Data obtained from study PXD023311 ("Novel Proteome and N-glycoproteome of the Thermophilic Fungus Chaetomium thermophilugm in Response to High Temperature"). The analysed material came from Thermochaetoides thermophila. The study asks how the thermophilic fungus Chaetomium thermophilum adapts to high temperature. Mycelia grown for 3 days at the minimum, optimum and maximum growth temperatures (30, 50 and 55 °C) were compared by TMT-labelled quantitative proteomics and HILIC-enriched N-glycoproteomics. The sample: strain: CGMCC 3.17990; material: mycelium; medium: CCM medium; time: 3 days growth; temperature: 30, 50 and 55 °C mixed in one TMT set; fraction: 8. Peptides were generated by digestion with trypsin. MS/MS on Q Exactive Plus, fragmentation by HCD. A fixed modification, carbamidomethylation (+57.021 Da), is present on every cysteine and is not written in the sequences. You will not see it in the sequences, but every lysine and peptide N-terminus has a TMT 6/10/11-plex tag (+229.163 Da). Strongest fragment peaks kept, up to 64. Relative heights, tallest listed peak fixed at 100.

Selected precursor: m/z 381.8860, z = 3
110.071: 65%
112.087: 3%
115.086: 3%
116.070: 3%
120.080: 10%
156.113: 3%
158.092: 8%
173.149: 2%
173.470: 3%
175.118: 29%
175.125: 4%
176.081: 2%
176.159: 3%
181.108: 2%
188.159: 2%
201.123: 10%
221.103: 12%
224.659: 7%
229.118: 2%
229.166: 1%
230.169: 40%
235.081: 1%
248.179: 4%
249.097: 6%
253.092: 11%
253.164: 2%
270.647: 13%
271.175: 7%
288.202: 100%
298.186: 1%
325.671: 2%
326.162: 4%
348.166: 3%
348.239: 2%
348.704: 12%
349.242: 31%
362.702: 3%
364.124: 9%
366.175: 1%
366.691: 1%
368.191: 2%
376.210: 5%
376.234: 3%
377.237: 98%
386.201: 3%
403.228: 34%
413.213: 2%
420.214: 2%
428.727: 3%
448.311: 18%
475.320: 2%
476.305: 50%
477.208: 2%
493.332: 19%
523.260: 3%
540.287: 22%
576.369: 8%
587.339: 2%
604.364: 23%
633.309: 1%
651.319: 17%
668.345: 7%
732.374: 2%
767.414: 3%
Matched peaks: 110.071 [imm H]; 112.087 [imm R-NH3]; 120.080 [imm F]; 158.092 [y1-NH3]; 175.118 [y1]; 201.123 [int DL-CO]; 229.118 [int DL]; 230.169 [intact tag]; 253.092 [int HD]; 270.647 [y4^2+]; 271.175 [y2-NH3]; 288.202 [y2]; 325.671 [y5-H2O^2+]; 326.162 [y5-NH3^2+]; 349.242 [a1]; 362.702 [b4-NH3^2+]; 366.175 [int HDL]; 376.210 [prec-NH3^3+]; 377.237 [b1]; 386.201 [y3-NH3]; 403.228 [y3]; 420.214 [b5-NH3^2+]; 428.727 [b5^2+]; 448.311 [a2]; 476.305 [b2]; 523.260 [y4-NH3]; 540.287 [y4]; 576.369 [a3]; 587.339 [b3-NH3]; 604.364 [b3]; 651.319 [y5-NH3]; 668.345 [y5]; 767.414 [y6]
ID: FVQHDLR [99%]
PTMs: only the fixed ones; Precursor error: -3.3 ppm; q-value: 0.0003; Source protein: Methyltransferase domain-containing protein (CTHT_0068510, G0SH32); Residues whose order the peaks leave open: none